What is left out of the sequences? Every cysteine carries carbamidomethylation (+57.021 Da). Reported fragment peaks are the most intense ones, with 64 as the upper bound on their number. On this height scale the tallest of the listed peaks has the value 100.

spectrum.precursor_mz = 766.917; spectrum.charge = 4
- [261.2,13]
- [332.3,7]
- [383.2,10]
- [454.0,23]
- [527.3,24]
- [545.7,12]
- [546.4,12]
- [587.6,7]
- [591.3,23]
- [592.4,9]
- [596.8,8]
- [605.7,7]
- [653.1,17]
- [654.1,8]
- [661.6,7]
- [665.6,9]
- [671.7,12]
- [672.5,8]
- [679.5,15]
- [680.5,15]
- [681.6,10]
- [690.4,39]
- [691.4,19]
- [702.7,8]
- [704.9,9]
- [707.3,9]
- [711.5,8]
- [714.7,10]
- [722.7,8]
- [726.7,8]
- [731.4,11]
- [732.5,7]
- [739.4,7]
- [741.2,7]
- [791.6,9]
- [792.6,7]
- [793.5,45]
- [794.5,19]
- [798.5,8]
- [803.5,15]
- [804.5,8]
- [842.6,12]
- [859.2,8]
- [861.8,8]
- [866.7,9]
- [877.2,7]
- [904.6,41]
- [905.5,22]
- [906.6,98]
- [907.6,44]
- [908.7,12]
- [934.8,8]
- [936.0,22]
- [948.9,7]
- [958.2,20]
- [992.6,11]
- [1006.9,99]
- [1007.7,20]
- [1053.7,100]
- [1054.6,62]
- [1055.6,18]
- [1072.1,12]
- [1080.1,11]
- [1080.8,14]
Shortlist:
1. DPVAPTVLIFPPAADQVATGTVTIVCVANK (prob. 90%)
Elemental formula: C138H226N34O42S
Calculated monoisotopic mass: 3063.6315 Da
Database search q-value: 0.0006
Order not fixed by the main ion series: D1-A4, P5-V7, P12-V17, A18-V22, C26-V27, N29-K30
Annotated peaks:
261.2 → y2
332.3 → y3
383.2 → b4
591.3 → y5
592.4 → y5 13C
680.5 → b7
690.4 → y6
691.4 → y6 13C
793.5 → b8
794.5 → b8 13C
803.5 → y7
804.5 → y7 13C
866.7 → b17 2+
904.6 → y8
905.5 → y8 13C
906.6 → b9
907.6 → b9 13C
958.2 → y19 2+
1006.9 → y20 2+
1053.7 → b10
1054.6 → b10 13C
1080.1 → y21 2+

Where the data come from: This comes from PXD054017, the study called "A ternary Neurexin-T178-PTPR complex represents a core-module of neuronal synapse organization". Species listed for the study: Mus musculus and Rattus norvegicus. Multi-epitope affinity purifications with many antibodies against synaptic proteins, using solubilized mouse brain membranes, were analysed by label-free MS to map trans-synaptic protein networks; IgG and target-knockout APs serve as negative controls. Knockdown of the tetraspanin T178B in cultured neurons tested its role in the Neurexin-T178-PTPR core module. Sample conditions: material: brain membrane fraction; treatment: affinity purification with anti-NRX1-3; method: Orbitrap Elite, CID top10. The enzyme used for digestion was trypsin. Fragments were measured at unit resolution, so match them within 0.5 m/z.